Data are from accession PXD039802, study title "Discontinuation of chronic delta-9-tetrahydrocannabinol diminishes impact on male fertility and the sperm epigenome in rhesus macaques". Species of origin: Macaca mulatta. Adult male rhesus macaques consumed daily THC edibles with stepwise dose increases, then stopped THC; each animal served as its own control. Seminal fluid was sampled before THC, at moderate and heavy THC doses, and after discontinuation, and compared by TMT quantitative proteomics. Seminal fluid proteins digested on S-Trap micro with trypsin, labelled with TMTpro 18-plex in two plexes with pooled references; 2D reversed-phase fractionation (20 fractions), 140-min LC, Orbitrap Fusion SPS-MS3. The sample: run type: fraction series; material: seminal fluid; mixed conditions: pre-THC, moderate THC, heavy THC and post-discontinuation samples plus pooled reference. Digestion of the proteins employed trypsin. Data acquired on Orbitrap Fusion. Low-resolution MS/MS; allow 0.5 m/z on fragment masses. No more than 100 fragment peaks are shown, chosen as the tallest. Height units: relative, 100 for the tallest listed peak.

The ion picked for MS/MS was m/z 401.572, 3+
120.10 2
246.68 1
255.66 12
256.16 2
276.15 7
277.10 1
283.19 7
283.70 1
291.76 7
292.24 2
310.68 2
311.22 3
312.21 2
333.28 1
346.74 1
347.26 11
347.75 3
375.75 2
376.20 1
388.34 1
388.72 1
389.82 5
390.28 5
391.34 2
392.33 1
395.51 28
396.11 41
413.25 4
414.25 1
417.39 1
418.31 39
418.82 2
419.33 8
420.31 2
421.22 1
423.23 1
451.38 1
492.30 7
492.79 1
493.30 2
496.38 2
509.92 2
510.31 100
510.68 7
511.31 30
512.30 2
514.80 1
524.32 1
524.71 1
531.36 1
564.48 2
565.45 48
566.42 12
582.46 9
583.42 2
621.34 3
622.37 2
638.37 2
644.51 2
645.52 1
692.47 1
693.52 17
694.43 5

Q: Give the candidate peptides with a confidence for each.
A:
#1 (tmtpro)-LFQPTHR - firm

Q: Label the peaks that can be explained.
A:
255.66  y4++
310.68  y5-H2O++
347.26  b3++
390.28  a1
413.25  y3
414.25  y3 iso1
418.31  b1
492.30  y4-H2O
510.31  y4
565.45  b2
566.42  b2 iso1
621.34  y5-NH3
693.52  b3
694.43  b3 iso1

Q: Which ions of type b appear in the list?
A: b1, b2 and b3.

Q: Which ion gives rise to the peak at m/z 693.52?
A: m/z 693.52 is identified as b3, representing the first 3 residues (LFQ), charge 1+.